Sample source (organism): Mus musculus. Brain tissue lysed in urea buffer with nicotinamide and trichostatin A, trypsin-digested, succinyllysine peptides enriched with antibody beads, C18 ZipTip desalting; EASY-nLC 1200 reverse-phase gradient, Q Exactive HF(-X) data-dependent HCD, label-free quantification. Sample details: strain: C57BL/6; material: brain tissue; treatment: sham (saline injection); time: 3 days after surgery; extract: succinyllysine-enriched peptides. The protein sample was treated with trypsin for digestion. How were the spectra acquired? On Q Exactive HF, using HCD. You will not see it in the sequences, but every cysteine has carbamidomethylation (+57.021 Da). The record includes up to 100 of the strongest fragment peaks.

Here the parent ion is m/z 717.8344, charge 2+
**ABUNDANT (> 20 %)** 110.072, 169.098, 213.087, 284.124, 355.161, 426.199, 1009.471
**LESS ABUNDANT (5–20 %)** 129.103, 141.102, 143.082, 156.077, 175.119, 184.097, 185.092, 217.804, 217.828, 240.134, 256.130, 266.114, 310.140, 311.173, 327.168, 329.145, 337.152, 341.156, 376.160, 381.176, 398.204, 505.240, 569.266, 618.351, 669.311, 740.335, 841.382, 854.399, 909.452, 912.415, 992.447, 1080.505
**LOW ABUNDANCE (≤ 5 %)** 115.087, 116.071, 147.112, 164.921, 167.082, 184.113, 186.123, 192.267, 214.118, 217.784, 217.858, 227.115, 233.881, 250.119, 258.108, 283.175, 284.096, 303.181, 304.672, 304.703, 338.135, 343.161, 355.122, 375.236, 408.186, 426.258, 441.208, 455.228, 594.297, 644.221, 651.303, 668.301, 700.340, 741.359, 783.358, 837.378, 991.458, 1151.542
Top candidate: DPAAAPATGNK(+100.02)NAH (probable)
Chemical formula: C59H91N19O23 | Theoretical neutral mass: 1433.6535 Da | Intensity explained: 75% | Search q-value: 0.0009 | Species: Mus musculus | Neutral mass: 1433.654 Da | Termini: one end was not made by the enzyme | Residues whose order the peaks leave open: D1-P2, G9-N10
Peak assignments:
H immonium: 110.072
internal-AA-CO: 115.087
internal-PA-CO: 141.102
internal-AA: 143.082
y1: 156.077
internal-PA: 169.098
a2: 185.092
b2: 213.087
internal-AAA: 214.118
y2: 227.115
internal-PAA: 240.134
a3: 256.130
b3-H2O: 266.114
b3: 284.124
internal-PAAA: 311.173
a4: 327.168
b4-H2O: 337.152
y3: 341.156
internal-NK(+100.02): 343.161
b4: 355.161
a5: 398.204
b5-H2O: 408.186
b5: 426.199
internal-PATGN: 441.208
y9++: 505.240
y4: 569.266
b7: 594.297
y6: 740.335
y7: 841.382
y8: 912.415
y9-H2O: 991.458
y9-NH3: 992.447
y9: 1009.471
y10: 1080.505
y11: 1151.542